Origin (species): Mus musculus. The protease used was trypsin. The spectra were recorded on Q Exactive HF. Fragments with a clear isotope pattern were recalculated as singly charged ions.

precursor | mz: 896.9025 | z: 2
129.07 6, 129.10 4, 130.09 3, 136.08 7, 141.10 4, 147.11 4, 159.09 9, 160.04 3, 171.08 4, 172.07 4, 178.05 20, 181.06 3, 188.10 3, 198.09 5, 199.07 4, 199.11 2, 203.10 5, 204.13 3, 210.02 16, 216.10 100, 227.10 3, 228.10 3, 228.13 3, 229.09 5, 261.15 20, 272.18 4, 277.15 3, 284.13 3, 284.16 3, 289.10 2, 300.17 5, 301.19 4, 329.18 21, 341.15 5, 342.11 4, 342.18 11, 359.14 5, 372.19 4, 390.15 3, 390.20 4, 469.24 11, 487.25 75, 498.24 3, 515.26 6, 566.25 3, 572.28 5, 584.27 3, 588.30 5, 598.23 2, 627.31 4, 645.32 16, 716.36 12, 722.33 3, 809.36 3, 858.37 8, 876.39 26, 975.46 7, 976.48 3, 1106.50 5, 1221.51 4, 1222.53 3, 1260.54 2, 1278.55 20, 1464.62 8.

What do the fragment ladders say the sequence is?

Neutral precursor mass: 1791.790 Da, from m/z 896.9025 at charge 2+.

y series read C-terminus first; origin at water plus a proton (19.018):
y1 147.11: +128.09 = K
y2 204.13: +57.02 = G
y3 261.15: +57.02 = G
y4 390.20: +129.05 = E
y5 487.25: +97.05 = P
y6 588.30: +101.05 = T
y7 645.32: +57.02 = G
y8 716.36: +71.04 = A
y9 876.39: +160.03 = C(+57.02)
y10 975.46: +99.07 = V
y11 1106.50: +131.04 = M
y12 1221.51: +115.01 = D
y13 1278.55: +57.04 = G
y14 1464.62: +186.07 = W
Mass difference, last y ion to MH+: 328.18 = unidentified residues

For the b series, read from the N-terminus and start from a proton (1.007):
b2 216.10: +215.09 = a gap consistent with N + T, or Q + S
b3 329.18: +113.08 = L/I
b4 515.26: +186.08 = W
b5 572.28: +57.02 = G

Reading, N- to C-terminus: [215.09 Da]LWGDMVC[Carbamidomethyl]AGTPEGGK (unresolved stretches are given as masses). I and L are not distinguished.

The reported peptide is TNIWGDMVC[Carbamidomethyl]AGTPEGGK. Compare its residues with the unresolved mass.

- TN: calculated 215.091, observed 215.09
Whole peptide: calculated 1791.792 Da, measured 1791.790.

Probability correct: 99%
Fragment annotation: 147.11 -> y(1); 204.13 -> y(2); 261.15 -> y(3); 390.20 -> y(4); 487.25 -> y(5); 588.30 -> y(6); 645.32 -> y(7); 716.36 -> y(8); 876.39 -> y(9); 975.46 -> y(10); 1106.50 -> y(11); 1221.51 -> y(12); 1278.55 -> y(13); 1464.62 -> y(14); 216.10 -> b(2); 329.18 -> b(3); 515.26 -> b(4); 572.28 -> b(5); 129.10 -> y(1)-H2O; 130.09 -> y(1)-NH3; 372.19 -> y(4)-H2O; 469.24 -> y(5)-H2O; 627.31 -> y(7)-H2O; 858.37 -> y(9)-H2O; 1260.54 -> y(13)-H2O; 198.09 -> b(2)-H2O; 199.07 -> b(2)-NH3; 498.24 -> b(4)-NH3; 188.10 -> a(2); 301.19 -> a(3); 129.07 -> int. AG; 199.11 -> int. TP; 227.10 -> int. PE; 228.13 -> int. NI; 272.18 -> int. IW-CO; 284.13 -> int. PEG; 289.10 -> int. C[Carbamidomethyl]AG; 300.17 -> int. IW; 341.15 -> int. PEGG; 359.14 -> int. WGD; 159.09 -> Imm-W